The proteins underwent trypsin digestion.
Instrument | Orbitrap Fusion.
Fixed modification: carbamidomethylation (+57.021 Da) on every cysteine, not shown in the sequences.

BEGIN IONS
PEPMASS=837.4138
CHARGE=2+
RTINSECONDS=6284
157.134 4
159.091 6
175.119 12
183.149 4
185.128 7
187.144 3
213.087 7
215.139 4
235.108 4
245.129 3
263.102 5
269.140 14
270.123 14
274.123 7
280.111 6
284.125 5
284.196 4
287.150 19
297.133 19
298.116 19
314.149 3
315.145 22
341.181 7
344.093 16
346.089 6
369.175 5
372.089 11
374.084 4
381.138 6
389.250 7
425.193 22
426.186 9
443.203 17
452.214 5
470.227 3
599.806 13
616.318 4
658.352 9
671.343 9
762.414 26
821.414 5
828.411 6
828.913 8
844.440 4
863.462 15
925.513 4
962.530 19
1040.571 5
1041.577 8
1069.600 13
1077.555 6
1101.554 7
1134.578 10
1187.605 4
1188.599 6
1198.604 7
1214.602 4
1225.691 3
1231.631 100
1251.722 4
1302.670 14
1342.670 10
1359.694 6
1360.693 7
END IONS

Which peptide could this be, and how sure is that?
QWQPGDVTPFELTR
Conf.: very strong, 99%

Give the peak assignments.
159.09: immonium W, 175.12: y1, 187.14: internal-LT-28, 215.14: internal-LT, 245.13: internal-PF, 287.15: a2, 297.13: b2-18, 298.12: b2-17, 315.15: b2, 369.18: internal-PGDV, 389.25: y3, 425.19: b3-18, 443.20: b3, 470.23: internal-PGDVT, 616.32: y11^2, 671.34: y12-18^2, 762.41: y6, 828.41: parent-18^2, 828.91: parent-18^2+i, 863.46: y7, 962.53: y8, 1077.56: y9, 1134.58: y10, 1214.60: y11-17, 1231.63: y11, 1342.67: y12-17, 1359.69: y12, 1360.69: y12+i

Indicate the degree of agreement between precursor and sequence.
Error -4.7 ppm vs. calculated m/z 837.4177.

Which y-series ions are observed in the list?
y1, y3, y6, y7, y8, y9, y10, y11 and y12.

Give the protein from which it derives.
Amino acid deaminase, putative (SPO0428, Q5LWB4, Ruegeria pomeroyi), residues 319 to 332.